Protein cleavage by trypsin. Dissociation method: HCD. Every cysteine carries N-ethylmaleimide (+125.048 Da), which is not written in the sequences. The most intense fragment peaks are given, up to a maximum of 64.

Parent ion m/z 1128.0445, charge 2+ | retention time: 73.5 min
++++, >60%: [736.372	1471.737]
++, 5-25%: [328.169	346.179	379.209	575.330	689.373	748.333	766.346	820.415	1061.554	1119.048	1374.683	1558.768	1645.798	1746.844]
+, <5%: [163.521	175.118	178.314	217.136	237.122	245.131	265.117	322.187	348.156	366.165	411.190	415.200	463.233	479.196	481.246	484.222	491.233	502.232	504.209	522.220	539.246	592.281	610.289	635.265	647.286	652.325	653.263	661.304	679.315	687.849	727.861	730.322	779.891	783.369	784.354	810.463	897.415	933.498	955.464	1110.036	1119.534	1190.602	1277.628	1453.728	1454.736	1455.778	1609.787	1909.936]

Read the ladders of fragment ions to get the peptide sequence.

The neutral mass is 2254.074 Da for the 2+ precursor at m/z 1128.0445.

y ladder as read from the C-terminus, with water plus a proton (19.018) as the base:
y1 175.118: +156.100 = R
y2 322.187: +147.069 = F
y3 379.209: +57.022 = G
y5 575.330: +196.121 = maybe P + V; order not shown
y6 689.373: +114.043 = N
y7 820.415: +131.042 = M
y8 933.498: +113.083 = L/I
y9 1061.554: +128.056 = Q
y10 1190.602: +129.048 = E
y11 1277.628: +87.026 = S
y12 1374.683: +97.055 = P
y13 1471.737: +97.054 = P
y14 1558.768: +87.031 = S
y15 1645.798: +87.030 = S
y16 1746.844: +101.046 = T
What remains between the final y ion and the whole peptide (MH+)? 508.24 = an unresolved gap

The b ladder begins at 1.007 (a proton) and is read from the N-terminus:
b2 245.131: +244.124 = maybe F + P, or L/I + M; order not shown
b3 346.179: +101.048 = T
b5 610.289: +264.110 = maybe T + Y; order not shown
b7 784.354: +174.065 = a mass that would fit S + S

b 346.179 plus y 1746.844 differs from the neutral mass plus two protons by 163.07 = Y

That gives {244.124}TYTSSPPSEQLMN{196.121}GFR; these steps do not settle the rest. Leu and Ile weigh the same, so both are written L.

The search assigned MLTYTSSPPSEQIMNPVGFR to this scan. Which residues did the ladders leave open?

The gap of 244.124 is ML, calculated 244.125.
The gap of 196.121 is PV, calculated 196.121.
Its calculated mass is 2254.076 Da, and the precursor gives 2254.074.

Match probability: 0.99
Identified fragments: y1 = 175.118, a2 = 217.136, internal-TY-CO = 237.122, b2 = 245.131, internal-TY = 265.117, y2 = 322.187, b3-H2O = 328.169, b3 = 346.179, internal-TYT-H2O = 348.156, internal-TYT = 366.165, y3 = 379.209, internal-PPSE = 411.190, b4-H2O = 491.233, internal-EQIM = 502.232, internal-PPSEQ = 539.246, y5 = 575.330, b5-H2O = 592.281, b5 = 610.289, b6-H2O = 679.315, y12^2+ = 687.849, y6 = 689.373, y13-NH3^2+ = 727.861, y13^2+ = 736.372, b7-H2O = 766.346, y14^2+ = 779.891, b7 = 784.354, y7 = 820.415, y8 = 933.498, y17^2+ = 955.464, y9 = 1061.554, prec-H2O^2+ = 1119.048, prec-NH3^2+ = 1119.534, y10 = 1190.602, y11 = 1277.628, y12 = 1374.683, y13-H2O = 1453.728, y13-H2O isotope = 1454.736, y13 = 1471.737, y14 = 1558.768, y15 = 1645.798, y16 = 1746.844